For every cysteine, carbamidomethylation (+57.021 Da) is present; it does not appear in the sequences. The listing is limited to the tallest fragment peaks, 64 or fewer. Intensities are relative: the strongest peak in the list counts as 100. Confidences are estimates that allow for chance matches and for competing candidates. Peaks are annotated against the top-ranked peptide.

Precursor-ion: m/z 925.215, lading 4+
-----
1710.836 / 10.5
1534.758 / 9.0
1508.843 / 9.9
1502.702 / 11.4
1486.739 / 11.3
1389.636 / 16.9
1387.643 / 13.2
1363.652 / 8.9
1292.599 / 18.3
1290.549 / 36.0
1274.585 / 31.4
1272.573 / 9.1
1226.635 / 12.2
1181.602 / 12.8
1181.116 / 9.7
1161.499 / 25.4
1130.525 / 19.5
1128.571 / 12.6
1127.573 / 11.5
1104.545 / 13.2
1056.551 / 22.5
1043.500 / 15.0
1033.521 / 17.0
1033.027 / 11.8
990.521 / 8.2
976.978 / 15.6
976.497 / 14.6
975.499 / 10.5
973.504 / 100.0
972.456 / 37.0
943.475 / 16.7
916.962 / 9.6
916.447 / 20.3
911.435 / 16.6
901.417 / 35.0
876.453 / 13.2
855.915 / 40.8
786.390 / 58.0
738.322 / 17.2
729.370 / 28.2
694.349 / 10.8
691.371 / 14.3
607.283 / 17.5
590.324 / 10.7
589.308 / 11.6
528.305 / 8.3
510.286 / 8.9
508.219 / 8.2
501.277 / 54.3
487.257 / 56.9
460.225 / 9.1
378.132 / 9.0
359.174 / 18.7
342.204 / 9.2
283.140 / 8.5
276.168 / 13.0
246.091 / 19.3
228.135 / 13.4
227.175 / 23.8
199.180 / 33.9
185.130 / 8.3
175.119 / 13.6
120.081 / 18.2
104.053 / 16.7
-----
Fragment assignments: y1 (175.119), y2 (276.168), y5 (590.324), y6 (691.371), y8 (876.453), y9 (973.504), y9^2 (487.257), y10 (1104.545), y16 (1710.836), y16^2 (855.915), y18^2 (976.497), y19^2 (1033.027), b2 (227.175), b5 (528.305), b10 (943.475), b11 (1056.551), y17-NH3^2 (911.435), b5-H2O (510.286), a2 (199.180), int. QPG (283.140), int. FDD (378.132), int. PGHSEV (607.283), imm M (104.053), imm F (120.081), y19^2 M+1 (1033.521)
Suggested sequence: IIETATGADALTFDDVLLQPGHSEVMPGQTNISTR
Match probability: 0.90
Modified residues: none
Calculated monoisotopic mass: 3696.8305 Da
Neutral mass: 3696.831 Da
Order not shown by the fragments: E3-A5, T6-A10, T12-V16, L18-Q19, P20-V25, G28-Q29, N31-S33
Looks chimeric with: NMITGAAQMDGAILVCSAADGPMPQTR (3+), giving b2 (246.091), b3 (359.174), b4 (460.225), y4 (501.277), y6 (729.370), y7 (786.390), y8 (901.417), y9 (972.456), y10 (1043.500), y11 (1130.525), b12 (1161.499), b13 (1274.585), y12 (1290.549), b15 (1486.739), y14 (1502.702)

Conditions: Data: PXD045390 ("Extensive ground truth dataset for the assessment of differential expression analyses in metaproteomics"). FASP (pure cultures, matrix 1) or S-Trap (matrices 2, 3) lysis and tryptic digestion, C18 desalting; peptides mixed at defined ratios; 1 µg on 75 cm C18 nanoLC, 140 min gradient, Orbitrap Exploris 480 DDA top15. Proteins were digested with trypsin. Note that the data were acquired on Orbitrap Exploris 480 with HCD fragmentation.